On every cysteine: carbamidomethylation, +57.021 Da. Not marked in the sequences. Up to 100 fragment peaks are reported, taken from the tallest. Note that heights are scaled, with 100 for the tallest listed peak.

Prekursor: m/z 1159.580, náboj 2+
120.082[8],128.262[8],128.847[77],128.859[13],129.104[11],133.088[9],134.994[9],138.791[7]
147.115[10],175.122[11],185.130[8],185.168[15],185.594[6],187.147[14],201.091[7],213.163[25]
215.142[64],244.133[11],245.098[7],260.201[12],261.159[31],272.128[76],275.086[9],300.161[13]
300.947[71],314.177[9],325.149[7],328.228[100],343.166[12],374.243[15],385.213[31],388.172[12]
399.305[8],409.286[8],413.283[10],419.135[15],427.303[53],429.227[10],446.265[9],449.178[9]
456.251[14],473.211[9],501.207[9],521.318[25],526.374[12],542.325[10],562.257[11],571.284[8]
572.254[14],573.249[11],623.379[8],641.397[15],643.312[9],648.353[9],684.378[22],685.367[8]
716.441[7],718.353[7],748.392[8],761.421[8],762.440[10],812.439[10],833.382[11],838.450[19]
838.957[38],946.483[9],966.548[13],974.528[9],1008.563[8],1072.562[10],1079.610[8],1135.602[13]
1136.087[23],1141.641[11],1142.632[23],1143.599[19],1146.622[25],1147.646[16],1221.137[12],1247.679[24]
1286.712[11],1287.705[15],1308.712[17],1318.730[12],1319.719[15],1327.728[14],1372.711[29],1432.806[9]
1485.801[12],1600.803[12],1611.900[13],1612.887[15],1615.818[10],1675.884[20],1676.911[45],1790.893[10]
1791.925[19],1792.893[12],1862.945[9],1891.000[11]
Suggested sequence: DGVIADFDITQAM[Oxidation]LQYFINK (prob. 90%)
PTMs: oxidation on M13
Theoretical neutral mass: 2317.1300 Da
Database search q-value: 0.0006
Organism: Brochothrix thermosphacta
Measured neutral mass: 2317.145 Da
Residues the ladder does not order: D1-V3, T10-Q11, M13-L14
Assigned peaks:
Imm-F: 120.08
y1-H2O: 129.10
y1: 147.12
a3: 244.13
y2: 261.16
b3: 272.13
int. IAD: 300.16
y3: 374.24
b4: 385.21
b5: 456.25
y4: 521.32
b6: 571.28
y5: 684.38
b7: 718.35
y6: 812.44
b8: 833.38
y8-CH4SO: 1008.56
y8: 1072.56
y9: 1143.60
y11-CH4SO: 1308.71
y11: 1372.71
y12: 1485.80
y13: 1600.80
y15: 1862.95

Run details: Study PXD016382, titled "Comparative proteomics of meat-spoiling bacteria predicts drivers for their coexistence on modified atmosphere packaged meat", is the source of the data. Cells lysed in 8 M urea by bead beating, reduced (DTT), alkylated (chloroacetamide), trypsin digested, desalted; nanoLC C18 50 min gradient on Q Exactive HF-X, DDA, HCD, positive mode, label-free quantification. Sample conditions: material: bacterial cells; medium: meat simulation medium; time: exponential growth phase. Digest: trypsin. Instrument = Q Exactive HF-X; fragmentation = HCD.